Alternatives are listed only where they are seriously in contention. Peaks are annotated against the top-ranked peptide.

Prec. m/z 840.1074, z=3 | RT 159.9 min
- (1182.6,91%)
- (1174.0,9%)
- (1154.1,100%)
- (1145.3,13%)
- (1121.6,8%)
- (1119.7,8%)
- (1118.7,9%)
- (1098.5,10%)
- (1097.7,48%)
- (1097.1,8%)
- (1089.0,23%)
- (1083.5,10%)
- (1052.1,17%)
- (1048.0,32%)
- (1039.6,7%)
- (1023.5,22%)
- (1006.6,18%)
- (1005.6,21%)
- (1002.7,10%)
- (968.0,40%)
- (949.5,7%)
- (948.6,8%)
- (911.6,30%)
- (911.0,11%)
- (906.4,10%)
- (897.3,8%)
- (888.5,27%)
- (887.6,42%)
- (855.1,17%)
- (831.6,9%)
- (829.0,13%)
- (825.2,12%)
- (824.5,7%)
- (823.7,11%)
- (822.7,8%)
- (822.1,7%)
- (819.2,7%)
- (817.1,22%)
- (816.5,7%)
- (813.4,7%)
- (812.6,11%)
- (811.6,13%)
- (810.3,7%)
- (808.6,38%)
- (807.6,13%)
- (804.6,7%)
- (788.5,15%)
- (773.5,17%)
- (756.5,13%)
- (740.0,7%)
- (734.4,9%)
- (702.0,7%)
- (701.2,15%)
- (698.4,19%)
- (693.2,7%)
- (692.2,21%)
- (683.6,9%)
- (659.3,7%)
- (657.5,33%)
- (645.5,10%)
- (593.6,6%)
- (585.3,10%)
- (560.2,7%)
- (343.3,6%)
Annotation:
y5	585.3
y6	698.4
y7	811.6
y8	948.6
y9	1005.6
y10	1118.7
y15++	816.5
b1	343.3
b4	645.5
b5	773.5
b6	887.6
b11++	701.2
b15++	911.0
b16++	968.0
b17++	1048.0
b18++	1097.1
y15-H2O++	807.6
b5-NH3	756.5
b6 iso1	888.5
y10 iso1	1119.7
Assignment: (+229.16)-ISSQQNPNSNTLGHILC(+57.02)VIGH 99%
Modified residues: a TMT 6/10/11-plex tag on the N-terminus and carbamidomethylation on C17; Bonds covered: 12 of 20; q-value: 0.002; Measured neutral mass: 2517.300 Da; Cleavage: one end was not made by the enzyme; Order taken from the database: S2-Q4, P7-T11, I19-H21

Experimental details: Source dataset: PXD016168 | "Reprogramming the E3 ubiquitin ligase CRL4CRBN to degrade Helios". The sample derives from Homo sapiens. Conditions of this sample: run type: fraction series; strain: Jurkat; material: cells; health: T-cell acute lymphoblastic leukemia cell line; time: 4 hours; tmt channels: vehicle (DMSO) x3, ALV1 1 µM, ALV2 1 µM; fraction: 12. The digest was prepared with trypsin. MS/MS on Orbitrap Fusion Lumos, fragmentation by CID. The fragment scans are low resolution (about ±0.5 m/z).